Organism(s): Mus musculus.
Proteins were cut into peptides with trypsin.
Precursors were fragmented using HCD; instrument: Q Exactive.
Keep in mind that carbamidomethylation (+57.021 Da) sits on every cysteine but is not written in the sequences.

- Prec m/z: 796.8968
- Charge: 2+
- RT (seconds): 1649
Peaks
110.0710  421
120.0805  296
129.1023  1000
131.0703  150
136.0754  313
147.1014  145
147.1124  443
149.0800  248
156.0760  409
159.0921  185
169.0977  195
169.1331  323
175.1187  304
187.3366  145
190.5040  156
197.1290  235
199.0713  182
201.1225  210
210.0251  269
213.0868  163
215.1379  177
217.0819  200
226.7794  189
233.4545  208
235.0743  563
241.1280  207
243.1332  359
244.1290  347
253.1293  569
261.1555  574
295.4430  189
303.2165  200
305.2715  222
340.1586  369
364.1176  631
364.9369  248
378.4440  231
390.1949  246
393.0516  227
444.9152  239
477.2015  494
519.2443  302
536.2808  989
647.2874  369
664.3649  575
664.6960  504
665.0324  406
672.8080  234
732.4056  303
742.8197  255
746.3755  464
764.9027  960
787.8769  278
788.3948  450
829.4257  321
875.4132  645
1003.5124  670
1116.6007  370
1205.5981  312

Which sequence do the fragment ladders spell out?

The 2+ precursor at m/z 796.8968 corresponds to a neutral mass of 1591.779 Da.

Stepping through the y ions from the C-terminus, beginning from water plus a proton (19.018):
y1 147.1124: +128.0946 = K
y2 261.1555: +114.0431 = N
y3 390.1949: +129.0394 = E
y4 519.2443: +129.0494 = E
y5 647.2874: +128.0431 = Q
y6 746.3755: +99.0881 = V
y7 875.4132: +129.0377 = E
y8 1003.5124: +128.0992 = K
y9 1116.6007: +113.0883 = L/I
How far from the last y ion to MH+? 476.19 = a gap, not read here

Series: b; read from: N-terminus; start: a proton (1.007):
b2 235.0743: +234.0670 = a gap that could be M(+15.99) + S
b3 364.1176: +129.0433 = E
b4 477.2015: +113.0839 = L/I

From these steps alone: [gap 234.0670]ELLKEVQEENK. I and L are not distinguished.

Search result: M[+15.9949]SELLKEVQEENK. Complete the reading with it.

234.0670 = M[+15.9949]S (calculated 234.067)
The peptide's calculated mass is 1591.776 Da.

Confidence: very high, 99%
Fragment ions: 147.1124 y1 +K; 261.1555 y2 +N; 390.1949 y3 +E; 519.2443 y4 +E; 647.2874 y5 +Q; 746.3755 y6 +V; 875.4132 y7 +E; 1003.5124 y8 +K; 1116.6007 y9 +L; 235.0743 b2 +M[+15.9949]S; 364.1176 b3 +E; 477.2015 b4 +L; 129.1023 y1-H2O; 244.1290 y2-NH3; 829.4257 b7-H2O; 787.8769 precursor-H2O++; 788.3948 precursor-NH3++